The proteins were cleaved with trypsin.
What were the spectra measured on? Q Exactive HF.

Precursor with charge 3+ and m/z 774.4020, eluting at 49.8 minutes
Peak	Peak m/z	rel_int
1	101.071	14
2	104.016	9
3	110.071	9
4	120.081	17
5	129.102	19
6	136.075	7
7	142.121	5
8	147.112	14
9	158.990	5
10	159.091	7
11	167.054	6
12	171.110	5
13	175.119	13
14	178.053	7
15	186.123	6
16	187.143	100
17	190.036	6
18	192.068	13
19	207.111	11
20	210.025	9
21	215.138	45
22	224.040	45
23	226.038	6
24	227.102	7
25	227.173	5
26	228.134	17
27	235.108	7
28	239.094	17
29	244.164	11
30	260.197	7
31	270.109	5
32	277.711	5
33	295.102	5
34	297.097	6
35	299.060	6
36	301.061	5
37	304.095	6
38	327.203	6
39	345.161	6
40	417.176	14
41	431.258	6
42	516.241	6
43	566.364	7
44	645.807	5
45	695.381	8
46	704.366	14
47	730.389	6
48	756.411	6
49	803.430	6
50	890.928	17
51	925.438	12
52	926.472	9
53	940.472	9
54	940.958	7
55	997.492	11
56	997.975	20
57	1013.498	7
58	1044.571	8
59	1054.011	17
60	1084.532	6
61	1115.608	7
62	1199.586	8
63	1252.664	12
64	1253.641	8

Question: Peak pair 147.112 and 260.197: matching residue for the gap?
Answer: The spacing comes out at 113.085. That corresponds to leucine or isoleucine (L/I), residue mass 113.084.

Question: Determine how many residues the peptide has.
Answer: 20 residues in total.

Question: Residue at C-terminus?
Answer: Lysine (K).

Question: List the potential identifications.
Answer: {"TIINVMEMHHALQVSWGNLK": "very strong"}

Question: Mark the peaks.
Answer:
| m/z | ion |
|---|---|
| 147.112 | y1 |
| 260.197 | y2 |
| 431.258 | y4 |
| 704.366 | y6 |
| 803.430 | y7 |
| 1044.571 | y9 |
| 1115.608 | y10 |
| 1252.664 | y11 |
| 695.381 | y12++ |
| 890.928 | y15++ |
| 940.472 | y16++ |
| 997.492 | y17++ |
| 1054.011 | y18++ |
| 215.138 | b2 |
| 129.102 | y1-H2O |
| 187.143 | a2 |
| 327.203 | int(INV) |
| 101.071 | imm. Q |
| 110.071 | imm. H |
| 159.091 | imm. W |

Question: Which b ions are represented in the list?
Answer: b2.

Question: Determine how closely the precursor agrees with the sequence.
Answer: Error in ppm: +0.9 (calculated m/z 774.4013).

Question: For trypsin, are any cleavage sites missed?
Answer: There are none.

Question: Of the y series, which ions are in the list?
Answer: y1, y2, y4, y6, y7, y9, y10, y11, y12, y15, y16, y17 and y18.